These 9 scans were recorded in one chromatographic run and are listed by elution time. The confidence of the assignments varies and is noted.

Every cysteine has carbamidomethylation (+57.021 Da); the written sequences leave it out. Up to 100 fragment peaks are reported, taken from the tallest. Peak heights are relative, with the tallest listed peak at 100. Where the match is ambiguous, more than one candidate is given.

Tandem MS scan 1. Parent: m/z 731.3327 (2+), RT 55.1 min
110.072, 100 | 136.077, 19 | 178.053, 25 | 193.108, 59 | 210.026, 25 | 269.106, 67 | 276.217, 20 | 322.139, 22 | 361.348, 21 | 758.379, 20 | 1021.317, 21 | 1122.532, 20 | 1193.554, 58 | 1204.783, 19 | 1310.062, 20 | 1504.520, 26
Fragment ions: 1122.53 is y11, 1193.55 is y12, 269.11 is b2, 322.14 is b3-H2O, 110.07 is imm. H
Interpretation: HMADGAAMSLSSQR (confidence 60%); else another sequence or form (confidence 40%)

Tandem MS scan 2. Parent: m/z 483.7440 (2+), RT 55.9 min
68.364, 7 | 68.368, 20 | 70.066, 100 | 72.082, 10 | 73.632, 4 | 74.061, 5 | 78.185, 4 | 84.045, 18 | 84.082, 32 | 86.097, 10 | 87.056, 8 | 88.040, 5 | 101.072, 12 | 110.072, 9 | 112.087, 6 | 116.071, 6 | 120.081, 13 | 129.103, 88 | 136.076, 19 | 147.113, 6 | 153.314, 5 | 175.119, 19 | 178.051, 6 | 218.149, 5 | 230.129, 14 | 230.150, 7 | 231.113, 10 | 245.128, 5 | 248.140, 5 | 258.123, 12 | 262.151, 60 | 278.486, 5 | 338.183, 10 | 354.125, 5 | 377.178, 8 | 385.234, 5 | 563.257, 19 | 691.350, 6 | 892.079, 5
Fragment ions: 175.12 is y1, 262.15 is y2, 377.18 is y3, 563.26 is y4, 691.35 is y5, 258.12 is b2-H2O, 101.07 is a1, 248.14 is a2, 84.05 is imm. Q-NH3, 84.08 is imm. K-NH3, 88.04 is imm. D, 112.09 is imm. R-NH3, 120.08 is imm. F
Interpretation: QFKWDSR (confidence 99%)
Formula: C44H63N13O12
Protein: Uncharacterized protein (LtaPh_2409100, A0A640KI98)

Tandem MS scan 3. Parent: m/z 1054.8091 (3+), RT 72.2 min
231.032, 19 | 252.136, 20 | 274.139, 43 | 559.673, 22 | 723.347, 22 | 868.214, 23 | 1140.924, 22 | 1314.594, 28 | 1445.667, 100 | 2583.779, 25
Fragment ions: 1445.67 is y13, 723.35 is y13^2+, 274.14 is b3
Interpretation: TATPASTEEATSSEAAPDPSPGMSTAEQERR (confidence 60%); else another sequence or form (confidence 40%)

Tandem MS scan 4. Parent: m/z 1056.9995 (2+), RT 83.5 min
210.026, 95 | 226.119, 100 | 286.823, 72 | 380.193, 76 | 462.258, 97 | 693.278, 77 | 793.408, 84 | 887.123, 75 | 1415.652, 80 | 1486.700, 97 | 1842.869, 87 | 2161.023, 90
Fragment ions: 462.26 is y4, 793.41 is y7, 1415.65 is y13, 1486.70 is y14, 226.12 is internal APG
Interpretation: SAPGAATAASAGPYM[Oxidation]PAYSEVK (confidence 60%); else another sequence or form (confidence 40%)

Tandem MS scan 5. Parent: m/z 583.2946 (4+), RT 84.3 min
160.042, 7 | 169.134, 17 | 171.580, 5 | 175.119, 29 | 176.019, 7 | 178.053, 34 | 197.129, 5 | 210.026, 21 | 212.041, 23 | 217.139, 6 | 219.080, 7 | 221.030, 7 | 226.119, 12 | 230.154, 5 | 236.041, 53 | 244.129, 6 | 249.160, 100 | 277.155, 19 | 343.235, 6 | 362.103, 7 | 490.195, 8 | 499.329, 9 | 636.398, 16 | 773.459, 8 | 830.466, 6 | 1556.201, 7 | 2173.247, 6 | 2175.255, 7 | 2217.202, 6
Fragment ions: 343.24 is y3, 499.33 is y4, 636.40 is y5, 773.46 is y6, 277.16 is b2, 249.16 is a2, 362.10 is internal MDD, 490.20 is internal MDDK
Interpretation: YLMDDKLQLCNYHHRPVK (confidence 90%)
Formula: C103H160N30O28S2
Protein: Uncharacterized protein (LtaPh_2830000, A0A640KL84)

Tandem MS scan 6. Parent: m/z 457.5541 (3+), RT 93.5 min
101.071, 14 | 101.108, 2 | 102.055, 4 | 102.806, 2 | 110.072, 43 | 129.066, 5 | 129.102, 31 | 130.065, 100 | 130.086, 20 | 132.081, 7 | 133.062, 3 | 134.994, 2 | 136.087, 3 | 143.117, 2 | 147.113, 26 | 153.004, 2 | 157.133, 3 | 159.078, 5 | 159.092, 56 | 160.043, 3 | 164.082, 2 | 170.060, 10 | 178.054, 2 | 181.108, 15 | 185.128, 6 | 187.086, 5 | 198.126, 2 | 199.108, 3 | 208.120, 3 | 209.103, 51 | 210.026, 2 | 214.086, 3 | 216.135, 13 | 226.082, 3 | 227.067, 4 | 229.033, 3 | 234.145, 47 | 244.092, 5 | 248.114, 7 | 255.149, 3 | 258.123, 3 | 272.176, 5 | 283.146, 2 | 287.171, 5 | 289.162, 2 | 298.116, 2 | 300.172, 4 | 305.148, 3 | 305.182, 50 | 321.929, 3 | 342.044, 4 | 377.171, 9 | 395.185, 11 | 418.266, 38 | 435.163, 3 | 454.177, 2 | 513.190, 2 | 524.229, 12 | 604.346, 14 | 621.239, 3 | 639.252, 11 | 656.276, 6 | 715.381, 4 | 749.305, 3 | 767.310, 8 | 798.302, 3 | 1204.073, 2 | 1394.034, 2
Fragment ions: 147.11 is y1, 234.15 is y2, 305.18 is y3, 418.27 is y4, 604.35 is y5, 209.10 is b2, 395.19 is b3, 524.23 is b4, 639.25 is b5, 767.31 is b6, 129.10 is y1-H2O, 130.09 is y1-NH3, 216.14 is y2-H2O, 287.17 is y3-H2O, 715.38 is y6-NH3, 377.17 is b3-H2O, 621.24 is b5-H2O, 749.31 is b6-H2O, 181.11 is a2, 157.13 is internal LA-CO, 159.08 is internal AS, 185.13 is internal LA, 244.09 is internal DQ, 258.12 is internal AW, 272.18 is internal WL-CO, 300.17 is internal WL, 101.07 is imm. Q, 101.11 is imm. K, 102.06 is imm. E, 110.07 is imm. H, 159.09 is imm. W
Interpretation: HAWEDQWLASK (confidence 99%)
Formula: C63H87N17O18
Protein: Uncharacterized protein (LtaPh_2206691, A0A640KGV0)

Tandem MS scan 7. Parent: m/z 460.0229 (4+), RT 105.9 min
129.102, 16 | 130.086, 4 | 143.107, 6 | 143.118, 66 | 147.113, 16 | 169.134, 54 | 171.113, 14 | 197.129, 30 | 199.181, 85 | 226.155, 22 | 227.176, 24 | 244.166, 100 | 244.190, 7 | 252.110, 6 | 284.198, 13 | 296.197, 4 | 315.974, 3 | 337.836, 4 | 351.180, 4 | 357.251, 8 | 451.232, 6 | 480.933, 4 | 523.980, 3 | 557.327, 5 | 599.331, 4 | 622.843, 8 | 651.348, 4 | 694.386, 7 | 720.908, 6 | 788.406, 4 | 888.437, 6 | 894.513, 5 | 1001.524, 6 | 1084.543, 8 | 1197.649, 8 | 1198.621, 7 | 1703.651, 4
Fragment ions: 147.11 is y1, 244.17 is y2, 357.25 is y3, 557.33 is y5, 694.39 is y6, 894.51 is y8, 622.84 is y11^2+, 720.91 is y13^2+, 480.93 is y13^3+, 227.18 is b2, 284.20 is b3, 129.10 is y1-H2O, 130.09 is y1-NH3, 226.16 is y2-H2O, 199.18 is a2, 143.12 is internal LG-CO, 169.13 is internal PV-CO, 171.11 is internal LG, 197.13 is internal PV, 252.11 is internal NH, 296.20 is internal PVV, 351.18 is internal VNH, 451.23 is internal IHAE
Interpretation: LLGLPVVNHSIHAEIPK (confidence 99%)
Formula: C85H141N23O22
Protein: Ribosomal protein L9 domain-containing protein (LtaPh_0802300, A0A640K9C0)

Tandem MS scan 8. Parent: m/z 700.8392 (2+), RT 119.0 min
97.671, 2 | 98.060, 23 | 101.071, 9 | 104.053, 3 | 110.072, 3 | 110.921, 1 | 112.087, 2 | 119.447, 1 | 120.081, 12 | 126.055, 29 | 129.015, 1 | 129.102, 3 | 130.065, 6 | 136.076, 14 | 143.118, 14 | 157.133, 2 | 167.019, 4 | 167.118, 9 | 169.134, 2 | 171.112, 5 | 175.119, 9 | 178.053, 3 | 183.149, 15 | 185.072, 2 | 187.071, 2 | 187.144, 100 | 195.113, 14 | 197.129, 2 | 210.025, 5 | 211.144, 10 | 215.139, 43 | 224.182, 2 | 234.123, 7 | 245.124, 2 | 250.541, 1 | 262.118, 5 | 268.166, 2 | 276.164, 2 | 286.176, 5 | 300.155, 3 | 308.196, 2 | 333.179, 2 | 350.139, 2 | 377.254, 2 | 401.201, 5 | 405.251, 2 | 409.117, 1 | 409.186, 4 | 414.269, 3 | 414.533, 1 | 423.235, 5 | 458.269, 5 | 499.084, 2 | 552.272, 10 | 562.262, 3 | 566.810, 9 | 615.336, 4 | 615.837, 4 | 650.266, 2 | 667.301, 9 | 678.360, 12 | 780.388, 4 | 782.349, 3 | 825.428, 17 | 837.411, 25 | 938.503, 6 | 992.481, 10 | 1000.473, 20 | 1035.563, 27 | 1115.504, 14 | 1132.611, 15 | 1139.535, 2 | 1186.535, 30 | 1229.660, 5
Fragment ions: 175.12 is y1, 276.16 is y2, 423.24 is y3, 552.27 is y4, 667.30 is y5, 780.39 is y6, 837.41 is y7, 1000.47 is y8, 1115.50 is y9, 1186.54 is y10, 215.14 is b2, 286.18 is b3, 401.20 is b4, 197.13 is b2-H2O, 268.17 is b3-H2O, 187.14 is a2, 187.07 is internal AD, 300.16 is internal LAD, 112.09 is imm. R-NH3, 120.08 is imm. F, 136.08 is imm. Y
Interpretation: TLADYGIDEFTR (confidence 99%)
Formula: C62H93N15O22
Protein: Ubiquitin-like domain-containing protein (LtaPh_2522800, A0A640KJV3)
Further peaks fit a co-eluting peptide: AVPPPLFGYPVSR/2 at m/z 700.39, with 171.11 is b2, 458.27 is y4, 678.36 is y6, 825.43 is y7, 938.50 is y8, 1035.56 is y9, 1132.61 is y10, 1229.66 is y11

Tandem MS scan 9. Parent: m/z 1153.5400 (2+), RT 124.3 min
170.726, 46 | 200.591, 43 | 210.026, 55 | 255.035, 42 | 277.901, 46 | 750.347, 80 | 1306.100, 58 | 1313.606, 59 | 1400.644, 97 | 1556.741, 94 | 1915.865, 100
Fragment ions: 1313.61 is y11, 1400.64 is y12, 1556.74 is y14, 1915.87 is y17, 750.35 is b6
Interpretation: DFKPFDGVSGFSDVENDRFK (confidence 60%); else another sequence or form (confidence 40%)

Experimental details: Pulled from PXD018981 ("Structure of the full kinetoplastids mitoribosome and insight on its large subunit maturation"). Species listed for the study: Leishmania tarentolae and Trypanosoma cruzi cruzi. Digested with trypsin. These spectra were measured on Q Exactive.